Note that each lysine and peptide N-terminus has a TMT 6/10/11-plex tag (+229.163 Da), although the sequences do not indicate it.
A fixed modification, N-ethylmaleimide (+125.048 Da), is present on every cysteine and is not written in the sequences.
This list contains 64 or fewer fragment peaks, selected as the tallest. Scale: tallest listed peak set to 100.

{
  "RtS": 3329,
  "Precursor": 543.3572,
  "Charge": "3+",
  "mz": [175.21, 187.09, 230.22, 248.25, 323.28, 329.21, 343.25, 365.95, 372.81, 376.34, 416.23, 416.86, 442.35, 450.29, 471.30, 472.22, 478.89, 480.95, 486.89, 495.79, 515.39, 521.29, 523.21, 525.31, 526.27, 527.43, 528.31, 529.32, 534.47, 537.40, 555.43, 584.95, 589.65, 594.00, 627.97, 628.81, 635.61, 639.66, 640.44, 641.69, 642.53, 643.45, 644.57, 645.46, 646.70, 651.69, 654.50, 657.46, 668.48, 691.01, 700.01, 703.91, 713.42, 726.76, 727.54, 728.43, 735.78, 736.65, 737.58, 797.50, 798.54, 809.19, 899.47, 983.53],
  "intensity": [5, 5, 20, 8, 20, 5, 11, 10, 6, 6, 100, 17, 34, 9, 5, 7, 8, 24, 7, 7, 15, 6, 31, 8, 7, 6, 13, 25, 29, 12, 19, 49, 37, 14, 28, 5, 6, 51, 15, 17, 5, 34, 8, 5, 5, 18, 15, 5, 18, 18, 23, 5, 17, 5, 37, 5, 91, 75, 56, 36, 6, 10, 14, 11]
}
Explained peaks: 175.21 [y1] | 323.28 [y3++] | 416.23 [y5++] | 480.95 [y6++] | 594.00 [y8++] | 643.45 [y9++] | 343.25 [b1] | 442.35 [b2] | 555.43 [b3] | 668.48 [b4] | 797.50 [b5] | 983.53 [b7] | 727.54 [b9++] | 515.39 [y2-NH3] | 528.31 [y7-H2O++] | 798.54 [b5 isotope]
Match: LVILEGELKR (prob. 99%)
Mods: only the fixed ones
Formula: C69[13C]8H136N16[15N]2O19
Monoisotopic mass: 1627.0438 Da
Share of listed intensity explained: 32%
Backbone bonds with an ion: 7 of 9
Source protein: Tropomyosin alpha-4 chain (Tpm4, Q6IRU2)
Taxon: Mus musculus
Neutral mass: 1627.050 Da
Stretches of unproven order: G6-E7, L8-K9

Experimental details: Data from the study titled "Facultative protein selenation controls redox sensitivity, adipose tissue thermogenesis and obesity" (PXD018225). The material is from Mus musculus. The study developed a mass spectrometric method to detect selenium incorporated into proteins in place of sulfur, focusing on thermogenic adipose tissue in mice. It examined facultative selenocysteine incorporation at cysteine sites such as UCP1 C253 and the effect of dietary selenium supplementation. Digestion: trypsin. Mass spectrometer LTQ Orbitrap Velos, fragmentation CID. Expect fragment mass errors of up to 0.5 m/z.